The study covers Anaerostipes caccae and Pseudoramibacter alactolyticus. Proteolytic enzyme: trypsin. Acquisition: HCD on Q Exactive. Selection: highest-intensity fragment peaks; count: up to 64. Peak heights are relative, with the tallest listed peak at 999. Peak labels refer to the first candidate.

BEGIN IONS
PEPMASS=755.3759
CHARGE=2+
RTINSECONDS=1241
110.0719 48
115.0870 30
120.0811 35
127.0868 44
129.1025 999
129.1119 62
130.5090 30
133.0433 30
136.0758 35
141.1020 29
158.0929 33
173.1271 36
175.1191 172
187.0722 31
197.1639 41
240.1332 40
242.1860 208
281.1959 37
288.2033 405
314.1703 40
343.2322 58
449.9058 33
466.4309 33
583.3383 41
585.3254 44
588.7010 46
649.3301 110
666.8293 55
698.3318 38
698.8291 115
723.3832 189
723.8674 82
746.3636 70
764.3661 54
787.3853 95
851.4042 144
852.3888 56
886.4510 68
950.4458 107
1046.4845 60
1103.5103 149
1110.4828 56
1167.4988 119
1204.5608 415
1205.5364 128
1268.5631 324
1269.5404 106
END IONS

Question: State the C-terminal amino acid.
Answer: Arginine, symbol R.

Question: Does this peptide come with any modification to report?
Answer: Yes. On the peptide: carbamidomethylation on C5 and oxidation on M10.

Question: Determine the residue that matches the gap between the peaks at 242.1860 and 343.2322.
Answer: Measured gap 101.0462 versus residue mass 101.0477: a match to threonine (T).

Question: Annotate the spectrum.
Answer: 1204.5608 (y11-CH4SO) | 288.2033 (y2) | 1268.5631 (y11) | 242.1860 (b2) | 175.1191 (y1) | 1103.5103 (y10-CH4SO) | 851.4042 (y7) | 1205.5364 (b11-NH3) | 1167.4988 (y10) | 698.8291 (y12^2) | 649.3301 (y5) | 950.4458 (y8) | 746.3636 (precursor-H2O^2) | 129.1119 (immonium R) | 1046.4845 (y9-CH4SO) | 343.2322 (b3) | 1110.4828 (y9) | 666.8293 (y12-CH4SO^2) | 764.3661 (y6) | 158.0929 (y1-NH3) | 133.0433 (immonium C(cam))

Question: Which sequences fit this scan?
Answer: LKTGC[+57.0215]VSDVM[+15.9949]DLR (99%)

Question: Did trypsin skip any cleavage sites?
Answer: The sequence shows 1: after K2.

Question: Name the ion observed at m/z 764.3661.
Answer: At m/z 764.3661: y6, corresponding to the last 6 residues (DVMDLR), charge 1+.

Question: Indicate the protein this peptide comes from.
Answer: Electron transfer flavoprotein FAD-binding domain protein (etfA, B0MCQ6, Anaerostipes caccae), residues 127 to 139.